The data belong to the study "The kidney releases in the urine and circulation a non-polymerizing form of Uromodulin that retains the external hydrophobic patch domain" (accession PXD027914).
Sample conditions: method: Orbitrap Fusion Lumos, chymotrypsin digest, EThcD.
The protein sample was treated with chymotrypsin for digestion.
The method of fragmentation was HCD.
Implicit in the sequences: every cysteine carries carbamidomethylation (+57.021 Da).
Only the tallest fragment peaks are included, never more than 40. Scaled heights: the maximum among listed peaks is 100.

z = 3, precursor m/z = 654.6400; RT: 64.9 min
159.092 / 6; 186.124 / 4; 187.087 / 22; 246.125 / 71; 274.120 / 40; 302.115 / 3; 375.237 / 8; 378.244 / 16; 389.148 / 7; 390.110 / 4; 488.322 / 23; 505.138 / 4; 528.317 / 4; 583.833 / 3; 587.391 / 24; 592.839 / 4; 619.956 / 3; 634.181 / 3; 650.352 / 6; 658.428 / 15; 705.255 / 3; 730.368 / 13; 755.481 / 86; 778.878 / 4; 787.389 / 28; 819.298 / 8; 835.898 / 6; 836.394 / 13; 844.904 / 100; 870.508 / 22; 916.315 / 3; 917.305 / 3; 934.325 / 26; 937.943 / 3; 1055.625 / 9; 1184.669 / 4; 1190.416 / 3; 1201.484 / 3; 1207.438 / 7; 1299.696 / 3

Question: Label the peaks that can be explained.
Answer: 375.237 (y3) | 488.322 (y4) | 587.391 (y5) | 658.428 (y6) | 755.481 (y7) | 378.244 (y7 2+) | 870.508 (y8) | 1055.625 (y10) | 528.317 (y10 2+) | 1184.669 (y11) | 592.839 (y11 2+) | 1299.696 (y12) | 650.352 (y12 2+) | 730.368 (y13 2+) | 787.389 (y14 2+) | 844.904 (y15 2+) | 937.943 (y16 2+) | 274.120 (b2) | 389.148 (b3) | 1207.438 (b10) | 583.833 (y11-H2O 2+) | 778.878 (y14-NH3 2+) | 835.898 (y15-H2O 2+) | 836.394 (y15-NH3 2+) | 1190.416 (b10-NH3) | 246.125 (a2) | 186.124 (int(GK)) | 302.115 (int(WD)) | 390.110 (int(DNC)) | 505.138 (int(DNCD)) | 159.092 (imm. W)

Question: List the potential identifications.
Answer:
1. SWDNCDEGKDPAVIRSL, 0.99

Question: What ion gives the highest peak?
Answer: Ion: y15 2+. m/z: 844.904. Corresponds to the last 15 residues (DNCDEGKDPAVIRSL), charge 2+.